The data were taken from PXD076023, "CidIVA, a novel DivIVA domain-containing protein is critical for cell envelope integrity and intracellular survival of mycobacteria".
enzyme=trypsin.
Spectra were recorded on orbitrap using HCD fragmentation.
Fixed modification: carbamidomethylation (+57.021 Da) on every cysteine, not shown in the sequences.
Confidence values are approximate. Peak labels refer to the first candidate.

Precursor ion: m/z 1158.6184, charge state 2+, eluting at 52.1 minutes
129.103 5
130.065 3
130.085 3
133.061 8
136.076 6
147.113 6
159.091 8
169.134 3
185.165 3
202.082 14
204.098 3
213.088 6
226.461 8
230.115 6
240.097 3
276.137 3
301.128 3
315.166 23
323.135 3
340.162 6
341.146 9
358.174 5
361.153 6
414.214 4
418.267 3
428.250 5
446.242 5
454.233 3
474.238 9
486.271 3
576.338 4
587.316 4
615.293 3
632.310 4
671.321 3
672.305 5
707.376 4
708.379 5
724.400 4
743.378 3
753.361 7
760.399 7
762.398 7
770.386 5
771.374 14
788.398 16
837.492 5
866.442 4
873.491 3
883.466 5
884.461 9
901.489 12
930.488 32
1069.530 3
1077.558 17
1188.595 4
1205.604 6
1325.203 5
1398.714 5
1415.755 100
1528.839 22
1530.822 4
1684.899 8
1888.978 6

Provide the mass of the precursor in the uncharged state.
2315.222 Da, i.e. (m/z − 1.00728) × 2.

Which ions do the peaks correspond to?
147.11	y1
418.27	y4
576.34	y6
762.40	y8
930.49	y10
1077.56	y11
1205.60	y12
1415.76	y14
708.38	y14++
1528.84	y15
1888.98	y19
202.08	b2
315.17	b3
428.25	b4
632.31	b6
788.40	b8
901.49	b9
129.10	y1-H2O
130.09	y1-NH3
1188.60	y12-NH3
1398.71	y14-NH3
671.32	b7-H2O
672.31	b7-NH3
724.40	b8-CH4SO
770.39	b8-H2O
771.37	b8-NH3
883.47	b9-H2O
884.46	b9-NH3
760.40	a8
873.49	a9
230.12	SAA internal
276.14	QF internal
361.15	GM[+15.9949]GV internal
486.27	PLQF internal

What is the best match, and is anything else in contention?
SNLIGM[+15.9949]GVIPLQFPAGESAASLK
Posterior probability: 0.99

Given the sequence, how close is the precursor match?
The deviation from the calculated m/z of 1158.6170 is +1.2 ppm.

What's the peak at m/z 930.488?
The annotation at m/z 930.488 is y10, which stands for the last 10 residues (PAGESAASLK), charge 1+.